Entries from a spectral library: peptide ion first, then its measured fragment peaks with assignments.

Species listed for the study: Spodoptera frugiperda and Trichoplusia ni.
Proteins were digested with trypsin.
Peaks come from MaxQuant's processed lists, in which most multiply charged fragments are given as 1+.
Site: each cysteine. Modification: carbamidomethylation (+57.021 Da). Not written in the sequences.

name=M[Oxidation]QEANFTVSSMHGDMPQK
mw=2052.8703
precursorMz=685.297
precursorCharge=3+
#m/e;height %;annotation
120.081;7;imm F
129.102;8;y1-18
130.086;6;y1-17
147.113;11;y1
165.069;34;
186.087;7;internal AN
212.103;9;b2-64
226.119;9;internal PQ
234.124;5;internal NF-28
259.074;9;b2-17
262.118;5;internal NF
276.102;27;b2
296.088;9;
297.122;5;internal EAN-18
315.132;5;internal EAN
337.188;5;
341.146;9;b3-64
345.154;5;
355.068;11;
359.029;6;
360.027;9;
372.225;29;y3
405.144;18;b3
416.195;5;
429.088;6;
430.086;11;
434.204;5;internal ANFT
441.155;5;internal MHGD
476.181;5;b4
503.266;24;y4
545.236;5;
590.226;5;b5
615.221;11;
659.316;8;
664.295;6;
675.315;27;y6
737.294;7;b6
746.259;13;
795.343;6;y7-17
812.373;47;y7
815.330;5;
820.331;5;b7-18
845.326;6;
943.409;23;y8
946.388;9;
1030.446;27;y9
1076.450;6;
1093.445;5;
1100.458;5;y10-17
1117.475;100;y10
1147.483;6;
1216.547;42;y11
1218.537;5;
1278.535;6;
1317.591;27;y12
1464.663;20;y13
1487.626;5;b14-64
1561.680;5;y14-17
1578.711;13;y14
1618.678;5;
1649.754;23;y15
1778.783;14;y16
1991.893;5;
2019.838;5;
Probability: 0.99

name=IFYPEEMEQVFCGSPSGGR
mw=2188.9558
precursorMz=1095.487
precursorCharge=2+
#m/e;height %;annotation
136.076;9;imm Y
137.642;8;
145.652;8;
226.243;10;
233.165;14;a2
261.159;14;b2
262.382;12;
356.147;13;internal PEE
390.582;12;
473.248;22;y5
617.302;12;y7
777.340;15;y8
924.395;56;y9
1023.471;14;y10
1151.514;16;y11
1280.560;17;y12
1411.612;23;y13
1669.663;14;y15
1766.755;100;y16
Probability: 0.99